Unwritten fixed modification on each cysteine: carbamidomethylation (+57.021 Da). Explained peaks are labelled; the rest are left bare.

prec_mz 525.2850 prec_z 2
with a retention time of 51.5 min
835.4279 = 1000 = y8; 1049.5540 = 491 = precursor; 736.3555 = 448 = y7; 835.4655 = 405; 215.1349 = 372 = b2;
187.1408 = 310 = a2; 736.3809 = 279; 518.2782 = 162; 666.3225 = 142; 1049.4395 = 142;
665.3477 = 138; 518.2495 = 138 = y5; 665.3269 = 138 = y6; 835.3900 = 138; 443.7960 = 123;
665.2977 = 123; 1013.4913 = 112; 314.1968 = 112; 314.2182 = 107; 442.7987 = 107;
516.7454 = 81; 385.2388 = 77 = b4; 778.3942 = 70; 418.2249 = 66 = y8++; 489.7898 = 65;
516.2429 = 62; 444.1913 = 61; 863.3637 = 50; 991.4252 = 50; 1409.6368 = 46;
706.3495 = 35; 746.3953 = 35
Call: TIVAFGGEQK
Posterior probability: 90%
Molecular formula: C47H76N12O15
Theoretical neutral mass: 1048.5553 Da
Backbone bonds with an ion: 4 of 9
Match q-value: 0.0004
Precursor neutral mass: 1048.555 Da
Residues whose order the peaks leave open: T1-I2, G6-K10

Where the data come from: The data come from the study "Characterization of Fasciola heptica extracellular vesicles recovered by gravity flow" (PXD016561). organism=Fasciola hepatica. The sample: material: extracellular vesicles from excretory-secretory products; time: adult stage, 5 h culture; extract: gravity flow dialysis isolation. The peptides come from proteins digested with trypsin.